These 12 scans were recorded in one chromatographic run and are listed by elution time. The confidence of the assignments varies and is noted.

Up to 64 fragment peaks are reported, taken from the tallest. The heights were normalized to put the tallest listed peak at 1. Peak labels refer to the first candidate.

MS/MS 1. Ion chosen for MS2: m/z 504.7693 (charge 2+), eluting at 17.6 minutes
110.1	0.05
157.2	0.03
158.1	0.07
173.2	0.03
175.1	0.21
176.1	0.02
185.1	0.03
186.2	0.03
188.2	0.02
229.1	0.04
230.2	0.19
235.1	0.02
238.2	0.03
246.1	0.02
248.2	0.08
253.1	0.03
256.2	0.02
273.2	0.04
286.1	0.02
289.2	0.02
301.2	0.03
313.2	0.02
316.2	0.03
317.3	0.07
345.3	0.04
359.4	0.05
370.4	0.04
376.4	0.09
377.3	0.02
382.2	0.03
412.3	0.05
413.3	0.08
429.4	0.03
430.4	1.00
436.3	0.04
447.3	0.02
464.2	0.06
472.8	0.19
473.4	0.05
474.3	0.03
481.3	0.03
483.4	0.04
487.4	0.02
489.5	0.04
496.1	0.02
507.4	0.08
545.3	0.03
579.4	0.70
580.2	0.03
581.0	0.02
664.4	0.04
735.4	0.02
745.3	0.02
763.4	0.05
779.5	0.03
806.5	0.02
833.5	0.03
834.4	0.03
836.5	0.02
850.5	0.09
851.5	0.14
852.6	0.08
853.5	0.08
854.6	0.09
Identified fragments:
157.2 → y1-18
175.1 → y1
229.1 → y2-17
246.1 → y2
289.2 → a1
316.2 → y3-17
317.3 → b1
412.3 → y4-18
413.3 → y4-17
430.4 → y4
436.3 → a2
464.2 → b2
545.3 → y5
579.4 → b3
580.2 → b3 13C
735.4 → a5
745.3 → b5-18
763.4 → b5
806.5 → a6
Assignment: [+229.1629]-SFDPSAR, probability 0.60; or anything else, probability 0.40
Observed mass: 1007.524 Da

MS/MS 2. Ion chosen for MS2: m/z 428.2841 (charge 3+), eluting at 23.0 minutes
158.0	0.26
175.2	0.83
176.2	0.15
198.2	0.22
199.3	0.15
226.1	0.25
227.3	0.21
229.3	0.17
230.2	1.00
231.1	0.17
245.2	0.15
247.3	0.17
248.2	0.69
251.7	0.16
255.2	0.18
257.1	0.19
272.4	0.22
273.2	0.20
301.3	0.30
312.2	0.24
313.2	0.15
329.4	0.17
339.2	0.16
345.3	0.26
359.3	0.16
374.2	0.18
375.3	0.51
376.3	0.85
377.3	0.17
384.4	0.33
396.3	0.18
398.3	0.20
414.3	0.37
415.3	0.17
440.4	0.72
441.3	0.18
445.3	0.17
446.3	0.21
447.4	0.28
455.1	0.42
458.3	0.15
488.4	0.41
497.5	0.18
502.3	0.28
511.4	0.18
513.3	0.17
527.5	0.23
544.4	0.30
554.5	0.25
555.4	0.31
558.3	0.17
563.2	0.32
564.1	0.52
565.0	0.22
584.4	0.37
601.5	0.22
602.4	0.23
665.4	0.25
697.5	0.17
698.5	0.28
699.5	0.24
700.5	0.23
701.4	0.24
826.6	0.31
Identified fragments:
175.2 → y1
375.3 → y3
398.3 → b3^2
455.1 → b4^2
488.4 → y4
511.4 → b5^2
Assignment: [+229.1629]-K[+229.1629]AHLLSR, probability 0.60; or anything else, probability 0.40
Observed mass: 1281.830 Da

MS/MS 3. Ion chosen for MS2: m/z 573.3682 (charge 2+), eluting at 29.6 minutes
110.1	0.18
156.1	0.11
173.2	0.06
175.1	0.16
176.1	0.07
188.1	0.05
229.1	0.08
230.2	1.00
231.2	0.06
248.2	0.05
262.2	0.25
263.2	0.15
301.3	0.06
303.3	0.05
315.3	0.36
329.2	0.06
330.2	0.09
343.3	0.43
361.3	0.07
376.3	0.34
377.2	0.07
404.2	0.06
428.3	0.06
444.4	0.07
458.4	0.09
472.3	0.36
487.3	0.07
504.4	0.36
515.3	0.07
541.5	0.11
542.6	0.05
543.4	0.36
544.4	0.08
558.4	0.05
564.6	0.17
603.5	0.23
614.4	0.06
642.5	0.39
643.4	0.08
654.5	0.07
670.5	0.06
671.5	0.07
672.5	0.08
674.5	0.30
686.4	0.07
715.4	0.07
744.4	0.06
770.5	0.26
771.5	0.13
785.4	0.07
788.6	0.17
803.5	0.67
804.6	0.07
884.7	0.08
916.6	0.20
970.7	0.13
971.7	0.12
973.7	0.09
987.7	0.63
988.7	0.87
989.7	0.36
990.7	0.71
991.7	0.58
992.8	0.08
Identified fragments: no ion series assigned
Assignment: unknown
Observed mass: 1144.722 Da

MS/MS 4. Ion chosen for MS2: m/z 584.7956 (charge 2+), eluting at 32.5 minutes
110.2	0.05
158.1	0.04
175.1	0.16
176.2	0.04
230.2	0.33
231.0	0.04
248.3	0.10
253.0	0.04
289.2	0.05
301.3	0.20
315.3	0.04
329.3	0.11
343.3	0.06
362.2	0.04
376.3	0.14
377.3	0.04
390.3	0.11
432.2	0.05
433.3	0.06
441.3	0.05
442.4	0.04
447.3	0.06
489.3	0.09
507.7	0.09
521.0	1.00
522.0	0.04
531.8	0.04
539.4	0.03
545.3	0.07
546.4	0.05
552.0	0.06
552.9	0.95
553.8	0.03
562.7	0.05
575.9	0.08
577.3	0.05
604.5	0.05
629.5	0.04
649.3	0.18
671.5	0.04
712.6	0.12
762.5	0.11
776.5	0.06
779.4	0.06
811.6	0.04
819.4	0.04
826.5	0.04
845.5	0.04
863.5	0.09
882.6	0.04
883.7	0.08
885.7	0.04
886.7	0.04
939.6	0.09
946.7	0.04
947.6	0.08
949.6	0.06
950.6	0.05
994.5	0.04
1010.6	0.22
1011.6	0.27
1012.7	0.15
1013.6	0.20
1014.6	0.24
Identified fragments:
158.1 → y1-17
175.1 → y1
289.2 → y2-17
362.2 → a1
390.3 → b1
489.3 → b2
575.9 → precursor-18^2
649.3 → b3
762.5 → b4
779.4 → y6
845.5 → b5-18
863.5 → b5
994.5 → b6
Assignment: [+229.1629]-C[+57.0215]VC[+57.0215]ITMR, probability 0.75; or anything else, probability 0.25
Observed mass: 1167.577 Da

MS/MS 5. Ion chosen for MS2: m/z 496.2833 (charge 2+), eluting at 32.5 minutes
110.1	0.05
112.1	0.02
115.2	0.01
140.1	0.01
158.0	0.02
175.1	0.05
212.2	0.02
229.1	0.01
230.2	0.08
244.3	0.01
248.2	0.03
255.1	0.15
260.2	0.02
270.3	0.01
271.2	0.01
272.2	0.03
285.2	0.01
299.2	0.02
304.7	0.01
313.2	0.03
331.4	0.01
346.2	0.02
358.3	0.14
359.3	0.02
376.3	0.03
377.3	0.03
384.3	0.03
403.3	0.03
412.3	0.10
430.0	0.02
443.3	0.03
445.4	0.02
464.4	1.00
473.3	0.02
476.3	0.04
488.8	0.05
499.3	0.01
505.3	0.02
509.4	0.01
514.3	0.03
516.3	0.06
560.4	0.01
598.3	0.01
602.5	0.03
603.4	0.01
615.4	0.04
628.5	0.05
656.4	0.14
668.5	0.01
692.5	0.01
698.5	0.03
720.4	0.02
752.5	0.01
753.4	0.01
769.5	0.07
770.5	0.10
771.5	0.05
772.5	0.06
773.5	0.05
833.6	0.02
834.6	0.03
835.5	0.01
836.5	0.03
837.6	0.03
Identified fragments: no ion series assigned
Assignment: unidentified
Observed mass: 990.552 Da

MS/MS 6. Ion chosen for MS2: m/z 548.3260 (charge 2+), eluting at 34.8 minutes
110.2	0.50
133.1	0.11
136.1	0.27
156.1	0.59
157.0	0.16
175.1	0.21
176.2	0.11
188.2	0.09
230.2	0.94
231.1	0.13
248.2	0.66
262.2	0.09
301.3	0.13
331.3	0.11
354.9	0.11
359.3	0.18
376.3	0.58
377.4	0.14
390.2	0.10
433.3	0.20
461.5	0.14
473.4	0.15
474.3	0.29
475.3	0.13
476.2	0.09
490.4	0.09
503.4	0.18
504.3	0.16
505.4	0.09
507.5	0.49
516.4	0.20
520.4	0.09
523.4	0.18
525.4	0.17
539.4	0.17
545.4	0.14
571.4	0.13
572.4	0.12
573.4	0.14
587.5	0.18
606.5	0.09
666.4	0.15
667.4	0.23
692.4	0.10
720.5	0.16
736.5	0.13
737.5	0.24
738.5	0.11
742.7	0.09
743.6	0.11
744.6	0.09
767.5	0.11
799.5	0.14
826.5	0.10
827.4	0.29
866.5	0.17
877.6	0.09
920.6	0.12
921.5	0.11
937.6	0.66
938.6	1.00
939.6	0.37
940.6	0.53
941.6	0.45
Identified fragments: no ion series assigned
Assignment: no reliable match
Observed mass: 1094.637 Da

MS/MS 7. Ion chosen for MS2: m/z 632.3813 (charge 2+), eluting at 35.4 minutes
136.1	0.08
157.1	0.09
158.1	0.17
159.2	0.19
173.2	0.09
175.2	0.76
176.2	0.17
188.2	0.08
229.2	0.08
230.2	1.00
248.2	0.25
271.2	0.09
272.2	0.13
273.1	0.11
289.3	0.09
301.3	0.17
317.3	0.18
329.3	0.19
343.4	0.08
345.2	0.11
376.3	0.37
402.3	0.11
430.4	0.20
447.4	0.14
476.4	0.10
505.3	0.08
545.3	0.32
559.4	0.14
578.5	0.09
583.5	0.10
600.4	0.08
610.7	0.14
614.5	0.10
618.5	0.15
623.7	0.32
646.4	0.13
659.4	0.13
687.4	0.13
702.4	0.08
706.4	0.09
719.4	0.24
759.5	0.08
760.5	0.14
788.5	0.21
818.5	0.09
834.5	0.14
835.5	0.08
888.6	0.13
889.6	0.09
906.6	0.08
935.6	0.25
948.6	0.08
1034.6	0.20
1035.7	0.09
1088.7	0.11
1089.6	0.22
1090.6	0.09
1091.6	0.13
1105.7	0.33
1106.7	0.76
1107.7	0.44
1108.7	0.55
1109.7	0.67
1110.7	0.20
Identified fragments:
301.3 → a1
329.3 → b1
376.3 → y1
402.3 → a2
430.4 → b2
559.4 → b3
600.4 → y3-18
618.5 → y3
623.7 → precursor-18^2
646.4 → b4
834.5 → y5
835.5 → y5 13C
888.6 → b6
889.6 → b6 13C
935.6 → y6
Assignment: [+229.1629]-VTESEIK[+229.1629], probability 0.45; or [+229.1629]-LDSTLEK[+229.1629], probability 0.15; or [+229.1629]-SLSEEIK[+229.1629], probability 0.10; or anything else, probability 0.30
Observed mass: 1262.748 Da

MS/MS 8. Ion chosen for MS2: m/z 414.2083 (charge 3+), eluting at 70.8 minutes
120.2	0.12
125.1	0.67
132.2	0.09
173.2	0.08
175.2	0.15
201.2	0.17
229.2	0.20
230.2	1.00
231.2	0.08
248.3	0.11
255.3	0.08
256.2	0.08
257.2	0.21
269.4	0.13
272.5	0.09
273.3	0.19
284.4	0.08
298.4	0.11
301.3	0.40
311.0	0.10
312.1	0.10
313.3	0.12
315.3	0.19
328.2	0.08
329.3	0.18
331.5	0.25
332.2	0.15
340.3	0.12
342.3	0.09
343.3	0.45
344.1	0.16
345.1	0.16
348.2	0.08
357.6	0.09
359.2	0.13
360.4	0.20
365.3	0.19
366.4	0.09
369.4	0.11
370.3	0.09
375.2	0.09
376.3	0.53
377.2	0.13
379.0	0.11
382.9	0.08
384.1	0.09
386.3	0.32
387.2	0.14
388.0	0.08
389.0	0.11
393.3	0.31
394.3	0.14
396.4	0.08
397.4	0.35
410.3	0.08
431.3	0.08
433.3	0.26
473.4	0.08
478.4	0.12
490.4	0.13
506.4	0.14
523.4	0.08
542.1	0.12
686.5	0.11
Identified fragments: no ion series assigned
Assignment: not identified
Observed mass: 1239.603 Da

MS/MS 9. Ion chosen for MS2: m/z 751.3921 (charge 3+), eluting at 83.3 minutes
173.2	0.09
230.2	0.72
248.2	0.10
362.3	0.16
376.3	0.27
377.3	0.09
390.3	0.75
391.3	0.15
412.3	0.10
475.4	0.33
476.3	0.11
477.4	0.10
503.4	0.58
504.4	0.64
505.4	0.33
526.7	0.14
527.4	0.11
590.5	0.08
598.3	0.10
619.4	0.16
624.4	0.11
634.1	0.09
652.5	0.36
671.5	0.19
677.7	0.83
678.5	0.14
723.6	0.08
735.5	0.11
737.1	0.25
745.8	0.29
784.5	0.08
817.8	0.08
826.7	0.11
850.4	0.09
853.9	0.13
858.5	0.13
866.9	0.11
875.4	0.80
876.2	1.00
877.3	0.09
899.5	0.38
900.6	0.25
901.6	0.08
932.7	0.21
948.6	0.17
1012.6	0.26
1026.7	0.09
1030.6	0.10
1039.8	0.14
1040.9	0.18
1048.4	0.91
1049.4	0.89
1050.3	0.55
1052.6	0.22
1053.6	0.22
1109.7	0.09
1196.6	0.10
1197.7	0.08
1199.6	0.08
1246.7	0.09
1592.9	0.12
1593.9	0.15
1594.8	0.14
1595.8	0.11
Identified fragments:
376.3 → y1
377.3 → y1 13C
390.3 → y4^2
503.4 → b10^2
504.4 → y2
619.4 → y3
624.4 → y8^2
817.8 → b15^2 or y12-18^2
826.7 → y12^2
850.4 → b9-18
875.4 → y13^2 or b16^2
Assignment: [+42.0106]-MGTTAPGPIHLLELC[+57.0215]DQK[+229.1629], probability 0.55; or anything else, probability 0.45
Observed mass: 2251.154 Da

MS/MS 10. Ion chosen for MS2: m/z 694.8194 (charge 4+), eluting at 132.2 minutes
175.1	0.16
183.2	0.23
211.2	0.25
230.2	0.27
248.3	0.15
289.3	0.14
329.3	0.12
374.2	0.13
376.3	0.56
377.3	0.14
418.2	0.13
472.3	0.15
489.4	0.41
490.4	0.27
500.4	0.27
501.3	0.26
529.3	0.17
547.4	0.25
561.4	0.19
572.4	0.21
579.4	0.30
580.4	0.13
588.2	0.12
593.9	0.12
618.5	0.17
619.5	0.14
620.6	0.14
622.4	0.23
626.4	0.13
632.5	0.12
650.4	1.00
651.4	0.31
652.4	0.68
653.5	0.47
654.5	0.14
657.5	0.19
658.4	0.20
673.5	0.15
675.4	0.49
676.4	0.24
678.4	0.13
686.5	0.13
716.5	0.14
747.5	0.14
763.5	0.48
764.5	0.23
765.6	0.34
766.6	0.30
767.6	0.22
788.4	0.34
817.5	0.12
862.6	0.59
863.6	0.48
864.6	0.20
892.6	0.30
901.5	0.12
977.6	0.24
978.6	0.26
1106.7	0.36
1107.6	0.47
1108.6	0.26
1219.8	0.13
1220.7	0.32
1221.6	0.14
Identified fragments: no ion series assigned
Assignment: no confident match
Observed mass: 2775.248 Da

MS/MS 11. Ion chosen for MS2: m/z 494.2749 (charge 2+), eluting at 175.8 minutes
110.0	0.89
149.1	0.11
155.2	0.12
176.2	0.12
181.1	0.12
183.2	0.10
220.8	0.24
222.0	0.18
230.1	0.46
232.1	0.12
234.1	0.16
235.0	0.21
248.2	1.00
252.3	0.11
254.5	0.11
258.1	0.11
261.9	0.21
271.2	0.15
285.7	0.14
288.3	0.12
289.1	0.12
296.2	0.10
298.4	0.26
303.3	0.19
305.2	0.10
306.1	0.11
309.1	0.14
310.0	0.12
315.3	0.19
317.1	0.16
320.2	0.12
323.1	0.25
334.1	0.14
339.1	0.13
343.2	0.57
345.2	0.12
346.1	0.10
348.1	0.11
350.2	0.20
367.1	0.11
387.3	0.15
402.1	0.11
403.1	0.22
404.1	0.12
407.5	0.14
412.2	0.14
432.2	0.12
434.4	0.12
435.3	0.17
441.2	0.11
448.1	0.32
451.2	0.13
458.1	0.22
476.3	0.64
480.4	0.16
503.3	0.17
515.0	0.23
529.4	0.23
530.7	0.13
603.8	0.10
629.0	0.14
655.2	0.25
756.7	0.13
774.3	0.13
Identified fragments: no ion series assigned
Assignment: unidentified
Observed mass: 986.535 Da

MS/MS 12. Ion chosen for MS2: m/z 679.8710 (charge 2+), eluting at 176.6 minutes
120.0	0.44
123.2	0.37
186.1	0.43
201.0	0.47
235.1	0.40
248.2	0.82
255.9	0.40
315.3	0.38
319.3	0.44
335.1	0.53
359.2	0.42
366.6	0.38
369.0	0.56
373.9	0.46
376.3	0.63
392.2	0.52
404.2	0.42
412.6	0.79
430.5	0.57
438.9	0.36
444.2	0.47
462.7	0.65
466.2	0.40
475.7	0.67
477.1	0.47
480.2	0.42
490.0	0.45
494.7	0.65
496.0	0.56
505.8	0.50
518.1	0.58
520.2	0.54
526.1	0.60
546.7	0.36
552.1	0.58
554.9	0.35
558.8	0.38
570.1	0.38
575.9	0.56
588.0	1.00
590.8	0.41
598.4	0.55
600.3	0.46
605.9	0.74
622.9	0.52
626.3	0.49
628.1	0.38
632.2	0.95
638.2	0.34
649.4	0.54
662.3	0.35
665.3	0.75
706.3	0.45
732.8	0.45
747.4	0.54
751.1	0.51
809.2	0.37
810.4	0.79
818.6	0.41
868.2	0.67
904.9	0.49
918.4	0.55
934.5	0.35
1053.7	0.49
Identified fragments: no ion series assigned
Assignment: unknown
Observed mass: 1357.727 Da

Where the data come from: The sample comes from Homo sapiens. The proteins had been digested by trypsin. Which instrument and fragmentation? Orbitrap Fusion and HCD. Expect fragment mass errors of up to 0.5 m/z.